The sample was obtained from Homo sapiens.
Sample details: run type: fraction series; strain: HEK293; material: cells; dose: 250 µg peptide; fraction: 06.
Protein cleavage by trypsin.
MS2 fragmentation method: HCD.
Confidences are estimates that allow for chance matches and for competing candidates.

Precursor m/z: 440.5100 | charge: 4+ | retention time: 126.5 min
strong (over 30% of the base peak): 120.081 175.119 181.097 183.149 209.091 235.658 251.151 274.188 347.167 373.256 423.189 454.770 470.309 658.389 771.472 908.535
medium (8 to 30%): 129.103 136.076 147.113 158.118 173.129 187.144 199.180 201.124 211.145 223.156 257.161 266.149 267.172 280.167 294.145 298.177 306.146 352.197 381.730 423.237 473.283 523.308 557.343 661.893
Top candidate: EPPLSLTIHLTSPVVR (confidence 99%)
Mods: none; Theoretical neutral mass: 1758.0040 Da; Neutral mass: 1758.011 Da
Peak labels: 175.12 (y1 +R), 274.19 (y2 +V), 373.26 (y3 +V), 470.31 (y4 +P), 235.66 (y4^2+), 557.34 (y5 +S), 658.39 (y6 +T), 771.47 (y7 +L), 908.54 (y8 +H), 454.77 (y8^2+), 661.89 (y12^2+), 257.16 (y2-NH3), 209.09 (b2-H2O), 306.15 (b3-H2O), 173.13 (internal LS-CO), 183.15 (internal PL-CO), 201.12 (internal LS), 211.15 (internal PL), 223.16 (internal IH-CO), 251.15 (internal IH), 280.17 (internal PLS-H2O), 298.18 (internal PLS), 352.20 (internal TIH)